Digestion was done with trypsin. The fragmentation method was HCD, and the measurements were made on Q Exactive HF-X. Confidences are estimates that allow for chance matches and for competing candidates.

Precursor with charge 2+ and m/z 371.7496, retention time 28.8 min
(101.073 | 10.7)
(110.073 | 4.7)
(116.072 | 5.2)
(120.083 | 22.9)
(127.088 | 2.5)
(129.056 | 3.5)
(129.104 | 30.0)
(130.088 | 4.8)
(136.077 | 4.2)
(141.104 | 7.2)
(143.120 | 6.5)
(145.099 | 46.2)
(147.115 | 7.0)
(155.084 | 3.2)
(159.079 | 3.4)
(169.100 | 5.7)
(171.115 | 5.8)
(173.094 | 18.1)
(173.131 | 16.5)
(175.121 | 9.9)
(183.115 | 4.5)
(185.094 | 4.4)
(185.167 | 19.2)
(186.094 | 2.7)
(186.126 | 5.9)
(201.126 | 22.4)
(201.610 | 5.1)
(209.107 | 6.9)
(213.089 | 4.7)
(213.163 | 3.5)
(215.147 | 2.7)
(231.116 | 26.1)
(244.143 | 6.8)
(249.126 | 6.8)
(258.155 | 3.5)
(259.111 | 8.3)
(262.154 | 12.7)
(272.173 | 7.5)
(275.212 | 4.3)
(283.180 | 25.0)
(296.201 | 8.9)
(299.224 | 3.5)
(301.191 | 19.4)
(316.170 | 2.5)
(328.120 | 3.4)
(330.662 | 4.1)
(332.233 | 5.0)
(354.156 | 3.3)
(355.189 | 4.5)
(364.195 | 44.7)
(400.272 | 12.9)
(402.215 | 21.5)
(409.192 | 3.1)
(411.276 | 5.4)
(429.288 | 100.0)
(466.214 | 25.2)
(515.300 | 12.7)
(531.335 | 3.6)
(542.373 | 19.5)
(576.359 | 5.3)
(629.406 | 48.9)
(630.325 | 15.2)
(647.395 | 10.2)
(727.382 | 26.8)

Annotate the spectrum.
429.288 -> y4 | 629.406 -> y6 | 129.104 -> y1-H2O | 283.180 -> int PGK | 201.126 -> b2 | 542.373 -> y5 | 173.131 -> a2 | 296.201 -> b3-H2O | 147.115 -> y1 | 411.276 -> y4-H2O | 332.233 -> y3 | 130.088 -> y1-NH3 | 183.115 -> b2-H2O | 275.212 -> y2 | 215.147 -> y4²⁺

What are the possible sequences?
ISIPGKK (prob. 0.99)

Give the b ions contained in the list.
b2.

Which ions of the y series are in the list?
y1, y2, y3, y4, y5 and y6.

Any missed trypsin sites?
1 skipped, after K6.